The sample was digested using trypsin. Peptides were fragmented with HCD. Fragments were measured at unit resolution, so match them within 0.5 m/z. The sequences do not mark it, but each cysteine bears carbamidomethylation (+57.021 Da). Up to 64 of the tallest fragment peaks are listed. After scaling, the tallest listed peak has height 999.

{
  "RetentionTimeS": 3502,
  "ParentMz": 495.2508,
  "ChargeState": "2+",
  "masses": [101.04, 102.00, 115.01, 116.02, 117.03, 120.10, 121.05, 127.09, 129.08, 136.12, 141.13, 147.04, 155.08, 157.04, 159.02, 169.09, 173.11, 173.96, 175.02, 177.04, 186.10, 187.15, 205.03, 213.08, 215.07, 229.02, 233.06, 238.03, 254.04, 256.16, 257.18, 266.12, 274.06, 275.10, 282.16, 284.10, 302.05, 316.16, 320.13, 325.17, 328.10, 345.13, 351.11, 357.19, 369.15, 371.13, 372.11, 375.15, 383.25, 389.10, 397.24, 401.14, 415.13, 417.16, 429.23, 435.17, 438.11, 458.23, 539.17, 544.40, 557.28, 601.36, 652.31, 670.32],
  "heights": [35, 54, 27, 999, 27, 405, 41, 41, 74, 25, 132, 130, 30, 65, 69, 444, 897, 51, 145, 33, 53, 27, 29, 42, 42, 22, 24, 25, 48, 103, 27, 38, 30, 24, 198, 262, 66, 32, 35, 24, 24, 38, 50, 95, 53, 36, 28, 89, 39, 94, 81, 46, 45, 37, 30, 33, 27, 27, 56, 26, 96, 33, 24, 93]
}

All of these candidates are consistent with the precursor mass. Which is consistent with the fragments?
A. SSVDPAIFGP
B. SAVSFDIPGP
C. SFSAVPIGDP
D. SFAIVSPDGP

Option: A; peptide: SSVDPAIFGP. Count of matched b and y ions: 9 for A, 5 for B, 2 for C and 2 for D.

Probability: 99%
Labelled peaks: [(116.02, "y1"), (173.11, "y2"), (320.13, "y3"), (601.36, "y6"), (175.02, "b2"), (274.06, "b3"), (389.10, "b4"), (557.28, "b6"), (670.32, "b7"), (155.08, "y2-18"), (157.04, "b2-18"), (256.16, "b3-18"), (371.13, "b4-18"), (539.17, "b6-18"), (652.31, "b7-18"), (147.04, "a2"), (120.10, "imm F")]